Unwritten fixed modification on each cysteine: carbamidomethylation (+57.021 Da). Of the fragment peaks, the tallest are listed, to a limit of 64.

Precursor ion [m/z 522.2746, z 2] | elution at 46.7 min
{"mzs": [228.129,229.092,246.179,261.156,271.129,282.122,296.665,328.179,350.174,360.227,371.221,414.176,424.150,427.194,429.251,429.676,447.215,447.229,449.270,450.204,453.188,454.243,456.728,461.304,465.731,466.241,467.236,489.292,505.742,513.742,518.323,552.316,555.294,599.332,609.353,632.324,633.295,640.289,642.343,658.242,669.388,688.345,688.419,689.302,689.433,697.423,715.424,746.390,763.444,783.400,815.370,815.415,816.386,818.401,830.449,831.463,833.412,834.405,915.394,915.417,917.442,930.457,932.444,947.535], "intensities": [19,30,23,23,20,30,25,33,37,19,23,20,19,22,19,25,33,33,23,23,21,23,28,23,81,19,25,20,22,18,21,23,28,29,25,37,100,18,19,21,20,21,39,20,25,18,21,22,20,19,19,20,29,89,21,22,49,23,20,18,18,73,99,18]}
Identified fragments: y2 +NK (261.156), y4 +AD (447.215), y5 +W (633.295), y6 +L (746.390), y7 +S (833.412), y8 +P (930.457), y8++ (465.731), b7 (783.400), y7-H2O (815.415), y7-NH3 (816.386), y8-H2O++ (456.728), int. PSLWA (555.294)
First choice: LPSLWADNK - 99%
Modified residues: none
Calculated monoisotopic mass: 1042.5447 Da
Error: -9.7 ppm
Intensity explained: 27%
Bonds covered: 6 of 8
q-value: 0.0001
From protein: Carboxypeptidase D (CPD, O75976)
Residues: 1193-1201
Neutral mass: 1042.535 Da
Order not shown by the fragments: A6-D7, N8-K9

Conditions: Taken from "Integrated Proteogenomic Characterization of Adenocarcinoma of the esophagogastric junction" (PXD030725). The sample originates from Homo sapiens. Conditions of this sample: material: esophagogastric junction tissue. The proteins had been digested by trypsin. MS used: autoflex.